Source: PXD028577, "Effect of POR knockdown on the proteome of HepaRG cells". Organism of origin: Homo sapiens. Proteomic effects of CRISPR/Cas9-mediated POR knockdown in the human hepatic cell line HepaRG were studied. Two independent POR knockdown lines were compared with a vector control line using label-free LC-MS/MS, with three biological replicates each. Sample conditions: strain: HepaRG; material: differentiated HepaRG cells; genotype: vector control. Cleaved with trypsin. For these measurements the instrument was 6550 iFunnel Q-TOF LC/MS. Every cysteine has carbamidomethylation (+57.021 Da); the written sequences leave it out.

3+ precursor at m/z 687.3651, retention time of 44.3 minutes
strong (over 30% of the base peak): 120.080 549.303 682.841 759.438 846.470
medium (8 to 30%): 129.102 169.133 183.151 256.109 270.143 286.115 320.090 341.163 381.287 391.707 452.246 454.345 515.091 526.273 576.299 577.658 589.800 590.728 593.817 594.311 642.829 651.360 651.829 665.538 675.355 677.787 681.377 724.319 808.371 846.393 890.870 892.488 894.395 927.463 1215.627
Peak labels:
mz,ion
452.25,y4
549.30,y5 +P
759.44,y7 +PI
846.47,y8 +S
892.49,y17 2+
927.46,b8
129.10,y1-H2O
681.38,y13-H2O 2+
651.36,int PHLGVF
120.08,immonium F
Possible peptides:
1) EFPHLGVFSSLSPIPGFTK	90%
Modified residues: none | Elemental formula: C99H146N22O26 | Calculated mass: 2059.0779 Da | Share of listed intensity explained: 36% | Bonds covered: 6 of 18 | Protein: Malonyl-CoA decarboxylase, mitochondrial (MLYCD, O95822) | Position in protein: 318-336 | Stretches of unproven order: E1-F2, P3-F8, S9-L11, P13-I14, G16-K19